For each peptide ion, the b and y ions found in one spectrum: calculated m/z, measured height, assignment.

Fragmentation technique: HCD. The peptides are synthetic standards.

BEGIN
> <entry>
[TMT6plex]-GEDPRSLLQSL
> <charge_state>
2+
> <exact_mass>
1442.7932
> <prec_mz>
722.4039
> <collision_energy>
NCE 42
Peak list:
1) 531.261  100 (b3)
2) 913.547  58 (y8)
3) 416.234  15 (b2)
4) 287.192  4 (b1)
5) 132.102  3 (y1)
6) 219.134  2 (y2)
7) 460.277  2 (y4)
8) 347.193  1 (y3)
9) 392.711  1 (b5++)
10) 613.341  1 (b9++)
END

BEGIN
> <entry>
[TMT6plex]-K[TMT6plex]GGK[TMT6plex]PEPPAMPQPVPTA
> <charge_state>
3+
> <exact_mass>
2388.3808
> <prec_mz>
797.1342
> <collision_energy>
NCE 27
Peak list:
1) 288.155  100 (y3)
2) 953.563  79 (b12++)
3) 1051.624  79 (b14++)
4) 841.007  72 (b10++)
5) 775.487  14 (b9++)
6) 642.916  10 (b6++)
7) 484.277  9 (y5)
8) 191.103  6 (y2)
9) 1002.089  4 (b13++)
10) 1284.824  4 (b6)
11) 709.388  3 (y7)
12) 889.534  3 (b11++)
13) 529.868  2 (b4++)
14) 691.442  2 (b7++)
15) 1058.729  2 (b4)
16) 1681.007  2 (b10)
17) 587.428  1 (b1)
END

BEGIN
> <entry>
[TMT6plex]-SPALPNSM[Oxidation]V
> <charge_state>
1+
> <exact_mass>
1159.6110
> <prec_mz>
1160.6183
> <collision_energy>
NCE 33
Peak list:
1) 598.376  100 (b4)
2) 485.292  51 (b3)
3) 317.202  26 (b1)
4) 563.249  26 (y5)
5) 844.423  7 (y8)
6) 809.472  6 (b6)
7) 896.504  6 (b7)
8) 352.154  4 (y3)
9) 676.333  4 (y6)
10) 265.122  2 (y2)
11) 695.429  2 (b5)
12) 1043.539  2 (b8)
13) 414.255  1 (b2)
14) 466.197  1 (y4)
END

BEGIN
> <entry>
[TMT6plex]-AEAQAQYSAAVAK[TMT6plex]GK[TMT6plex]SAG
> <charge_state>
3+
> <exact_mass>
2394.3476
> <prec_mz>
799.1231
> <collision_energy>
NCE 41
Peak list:
1) 629.346  100 (b4)
2) 430.250  69 (b2)
3) 828.441  69 (b6)
4) 700.383  61 (b5)
5) 501.287  53 (b3)
6) 301.207  45 (b1)
7) 648.388  45 (y5)
8) 1076.683  29 (y7)
9) 1005.646  17 (y6)
10) 538.845  16 (y7++)
11) 1220.611  15 (b10)
12) 588.379  14 (y8++)
13) 784.464  12 (y12++)
14) 991.505  12 (b7)
15) 1175.751  12 (y8)
16) 1246.788  12 (y9)
17) 1078.537  11 (b8)
18) 702.932  10 (y11++)
19) 848.493  10 (y13++)
20) 503.326  9 (y6++)
21) 591.366  9 (y4)
22) 623.898  9 (y9++)
23) 884.012  9 (y14++)
24) 1149.574  9 (b9)
25) 1404.858  9 (y11)
26) 1319.679  8 (b11)
27) 659.416  6 (y10++)
28) 874.491  6 (b13++)
29) 1317.825  5 (y10)
30) 1567.921  5 (y12)
31) 948.041  4 (y15++)
32) 1048.081  3 (y17++)
33) 1390.716  3 (b12)
END

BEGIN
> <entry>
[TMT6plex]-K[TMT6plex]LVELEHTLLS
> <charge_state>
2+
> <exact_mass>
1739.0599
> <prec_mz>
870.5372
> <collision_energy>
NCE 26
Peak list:
1) 818.016  100 (b10++)
2) 761.474  87 (b9++)
3) 704.932  71 (b8++)
4) 654.408  39 (b7++)
5) 1170.750  12 (b6)
6) 585.879  11 (b6++)
7) 570.325  6 (y5)
8) 928.623  5 (b4)
9) 1041.707  4 (b5)
10) 110.071  3 (imm(H))
11) 521.357  2 (b5++)
12) 587.428  2 (b1)
13) 799.581  2 (b3)
14) 1307.809  2 (b7)
15) 219.134  1 (y2)
16) 699.367  1 (y6)
17) 700.512  1 (b2)
18) 812.451  1 (y7)
END

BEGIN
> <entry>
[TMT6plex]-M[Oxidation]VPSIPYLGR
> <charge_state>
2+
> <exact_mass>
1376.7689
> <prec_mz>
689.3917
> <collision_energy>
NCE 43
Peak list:
1) 902.509  100 (y8)
2) 175.119  74 (y1)
3) 605.341  69 (y5)
4) 377.206  59 (b1)
5) 1001.578  25 (y9)
6) 773.443  24 (b5)
7) 232.140  20 (y2)
8) 476.274  19 (b2)
9) 718.425  19 (y6)
10) 660.359  15 (b4)
11) 345.224  14 (y3)
12) 805.457  12 (y7)
13) 508.288  4 (y4)
14) 403.232  2 (y7++)
END

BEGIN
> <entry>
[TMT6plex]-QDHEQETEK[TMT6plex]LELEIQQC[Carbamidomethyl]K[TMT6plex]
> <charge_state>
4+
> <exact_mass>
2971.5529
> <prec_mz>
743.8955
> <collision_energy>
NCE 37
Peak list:
1) 536.306  100 (y2)
2) 609.316  96 (b11+++)
3) 376.276  91 (y1)
4) 664.365  91 (y3)
5) 1034.550  91 (y6)
6) 792.424  77 (y4)
7) 528.607  75 (b9+++)
8) 913.470  63 (b11++)
9) 566.302  55 (b10+++)
10) 434.212  53 (b5++)
11) 473.256  52 (b2)
12) 498.733  45 (b6++)
13) 610.315  41 (b3)
14) 370.182  38 (b4++)
15) 647.011  34 (b12+++)
16) 690.025  34 (b13+++)
17) 305.661  32 (b3++)
18) 739.357  31 (b4)
19) 970.012  27 (b12++)
20) 848.949  19 (b10++)
21) 905.508  17 (y5)
22) 1091.076  13 (b14++)
23) 613.778  11 (b8++)
24) 358.229  10 (b1)
25) 549.257  10 (b7++)
26) 268.657  7 (y2++)
27) 996.458  7 (b6)
28) 867.416  6 (b5)
29) 938.534  6 (y11++)
30) 989.058  6 (y12++)
31) 1155.105  6 (b15++)
32) 1053.579  5 (y13++)
33) 1226.549  5 (b8)
34) 874.013  4 (y10++)
35) 1147.634  4 (y7)
36) 332.686  2 (y3++)
37) 574.321  2 (y7++)
END

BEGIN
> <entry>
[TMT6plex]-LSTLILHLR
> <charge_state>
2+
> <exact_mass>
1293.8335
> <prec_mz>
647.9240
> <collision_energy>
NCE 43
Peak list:
1) 644.418  100 (b4)
2) 175.119  84 (y1)
3) 757.502  84 (b5)
4) 870.586  53 (b6)
5) 531.334  34 (b3)
6) 952.594  31 (y8)
7) 343.254  28 (b1)
8) 430.286  14 (b2)
9) 288.203  13 (y2)
10) 425.262  13 (y3)
11) 865.562  12 (y7)
12) 651.430  11 (y5)
13) 504.326  10 (b7++)
14) 538.346  9 (y4)
15) 764.514  7 (y6)
16) 1007.645  6 (b7)
END

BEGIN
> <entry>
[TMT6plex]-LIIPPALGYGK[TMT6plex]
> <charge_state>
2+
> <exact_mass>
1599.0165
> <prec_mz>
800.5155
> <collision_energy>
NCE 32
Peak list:
1) 1031.609  100 (y8)
2) 569.422  81 (b3)
3) 456.338  47 (b2)
4) 516.308  24 (y8++)
5) 343.254  20 (b1)
6) 1144.693  13 (y9)
7) 934.556  11 (y7)
8) 653.382  7 (y4)
9) 1257.777  6 (y10)
10) 433.297  5 (y2)
11) 766.466  4 (y5)
12) 376.276  3 (y1)
13) 596.361  3 (y3)
14) 837.503  3 (y6)
15) 666.475  2 (b4)
16) 947.649  2 (b7)
17) 467.782  1 (y7++)
18) 834.565  1 (b6)
END

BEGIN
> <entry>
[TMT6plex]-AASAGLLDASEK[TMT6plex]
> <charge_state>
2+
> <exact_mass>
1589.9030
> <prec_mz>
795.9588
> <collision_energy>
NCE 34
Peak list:
1) 663.387  100 (y4)
2) 928.530  63 (b8)
3) 301.207  61 (b1)
4) 376.276  60 (y1)
5) 372.244  46 (b2)
6) 459.276  45 (b3)
7) 587.335  36 (b5)
8) 700.419  36 (b6)
9) 778.414  35 (y5)
10) 530.314  33 (b4)
11) 592.350  28 (y3)
12) 891.498  27 (y6)
13) 813.503  24 (b7)
14) 1061.604  21 (y8)
15) 505.318  17 (y2)
16) 1219.673  15 (y10)
17) 1290.710  15 (y11)
18) 1132.641  12 (y9)
19) 999.567  11 (b9)
20) 1215.642  10 (b11)
21) 1004.583  7 (y7)
22) 1086.599  6 (b10)
23) 531.306  5 (y8++)
24) 645.859  1 (y11++)
END

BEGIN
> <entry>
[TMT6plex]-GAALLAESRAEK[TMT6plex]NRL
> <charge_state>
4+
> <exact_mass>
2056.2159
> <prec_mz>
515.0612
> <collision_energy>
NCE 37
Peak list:
1) 542.350  100 (b4)
2) 401.577  89 (y8+++)
3) 429.266  67 (b3)
4) 655.434  30 (b5)
5) 402.246  22 (y3)
6) 591.018  22 (y14+++)
7) 855.514  22 (b7)
8) 701.902  19 (y10++)
9) 132.102  15 (y1)
10) 590.681  15 (b13+++)
11) 358.229  11 (b2)
12) 480.295  11 (y6++)
13) 558.346  11 (y7++)
14) 726.471  11 (b6)
15) 758.444  11 (y11++)
16) 380.256  7 (y4++)
17) 444.777  7 (y5++)
18) 505.965  7 (y11+++)
19) 549.827  7 (b9++)
20) 585.346  7 (b10++)
21) 649.867  7 (b11++)
22) 666.383  7 (y9++)
23) 543.660  4 (y12+++)
END

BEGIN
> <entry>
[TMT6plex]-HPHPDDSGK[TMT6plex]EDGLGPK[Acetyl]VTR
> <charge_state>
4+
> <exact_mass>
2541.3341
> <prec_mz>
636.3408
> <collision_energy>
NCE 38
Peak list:
1) 367.229  100 (b1)
2) 601.341  72 (b3)
3) 971.508  67 (y16++)
4) 869.520  41 (y8)
5) 807.954  35 (y13++)
6) 699.415  34 (y6)
7) 648.008  32 (y16+++)
8) 865.468  29 (y14++)
9) 922.981  28 (y15++)
10) 558.614  20 (b11+++)
11) 301.174  19 (b3++)
12) 175.119  18 (y1)
13) 764.438  12 (y12++)
14) 642.393  11 (y5)
15) 407.214  10 (b5++)
16) 615.657  10 (y15+++)
17) 276.167  9 (y2)
18) 634.323  9 (b14+++)
19) 577.621  8 (b12+++)
20) 984.547  8 (y9)
21) 321.700  7 (y5++)
22) 464.282  7 (b2)
23) 464.727  7 (b6++)
24) 726.045  7 (y18+++)
25) 350.211  6 (y6++)
26) 790.081  6 (b18+++)
27) 1113.590  6 (y10)
28) 735.927  5 (y11++)
29) 375.235  4 (y3)
30) 545.341  4 (y4)
END

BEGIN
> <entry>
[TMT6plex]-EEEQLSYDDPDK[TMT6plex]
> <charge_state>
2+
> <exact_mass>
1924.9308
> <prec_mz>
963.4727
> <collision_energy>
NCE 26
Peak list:
1) 588.355  100 (y3)
2) 1338.590  65 (b9)
3) 376.276  38 (y1)
4) 703.382  21 (y4)
5) 1223.563  19 (b8)
6) 858.441  13 (b5)
7) 1550.670  13 (b11)
8) 1068.505  10 (y7)
9) 745.357  9 (b4)
10) 617.298  8 (b3)
11) 945.473  7 (b6)
12) 488.255  6 (b2)
13) 359.213  5 (b1)
14) 818.409  4 (y5)
15) 981.473  4 (y6)
16) 1181.589  4 (y8)
17) 1108.536  3 (b7)
18) 1309.647  3 (y9)
19) 1438.690  2 (y10)
20) 491.303  1 (y2)
END

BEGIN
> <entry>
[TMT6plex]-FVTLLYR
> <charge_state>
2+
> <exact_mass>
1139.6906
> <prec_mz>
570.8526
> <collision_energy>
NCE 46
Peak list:
1) 577.355  100 (b3)
2) 175.119  88 (y1)
3) 377.239  48 (b1)
4) 476.307  47 (b2)
5) 690.439  38 (b4)
6) 338.182  13 (y2)
7) 665.398  9 (y5)
8) 764.466  9 (y6)
9) 451.266  8 (y3)
10) 564.350  7 (y4)
11) 803.523  6 (b5)
END